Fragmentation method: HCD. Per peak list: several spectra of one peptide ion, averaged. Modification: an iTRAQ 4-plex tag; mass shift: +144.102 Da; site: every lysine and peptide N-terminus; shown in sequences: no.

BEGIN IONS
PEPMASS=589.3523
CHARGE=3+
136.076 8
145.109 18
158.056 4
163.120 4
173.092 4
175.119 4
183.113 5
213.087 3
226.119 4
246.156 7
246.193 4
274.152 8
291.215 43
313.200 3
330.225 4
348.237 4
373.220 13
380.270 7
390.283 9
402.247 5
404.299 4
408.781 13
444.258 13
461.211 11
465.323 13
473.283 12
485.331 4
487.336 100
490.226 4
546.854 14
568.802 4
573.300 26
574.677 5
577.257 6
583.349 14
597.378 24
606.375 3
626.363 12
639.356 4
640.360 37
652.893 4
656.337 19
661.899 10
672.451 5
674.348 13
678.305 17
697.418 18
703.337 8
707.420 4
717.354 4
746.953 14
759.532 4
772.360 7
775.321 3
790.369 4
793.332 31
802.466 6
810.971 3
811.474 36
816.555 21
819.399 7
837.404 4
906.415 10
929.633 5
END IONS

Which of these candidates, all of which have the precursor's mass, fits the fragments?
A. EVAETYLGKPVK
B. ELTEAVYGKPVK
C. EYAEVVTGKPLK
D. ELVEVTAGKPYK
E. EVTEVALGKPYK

Answer: A
The number of matched b and y ions is 21 for A, 10 for B, 4 for C, 3 for D and 5 for E.

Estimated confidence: almost certain, 99%
Matched peaks:
| m/z | ion |
|---|---|
| 136.076 | Imm-Y |
| 145.109 | tag ion |
| 246.156 | a1 |
| 274.152 | b1 |
| 291.215 | y1 |
| 330.225 | GK internal |
| 373.220 | b2 |
| 380.270 | y4++ |
| 390.283 | y2 |
| 408.781 | y5++ |
| 444.258 | b3 |
| 465.323 | y6++ |
| 487.336 | y3 |
| 546.854 | y7++ |
| 573.300 | b4 |
| 583.349 | precursor-H2O+++ |
| 597.378 | y8++ |
| 606.375 | YLGK internal |
| 640.360 | b9++ |
| 652.893 | y9-H2O++ |
| 656.337 | b5-H2O |
| 661.899 | y9++ |
| 674.348 | b5 |
| 697.418 | y10++ |
| 746.953 | y11++ |
| 759.532 | y4 |
| 816.555 | y5 |
| 819.399 | b6-H2O |
| 837.404 | b6 |
| 929.633 | y6 |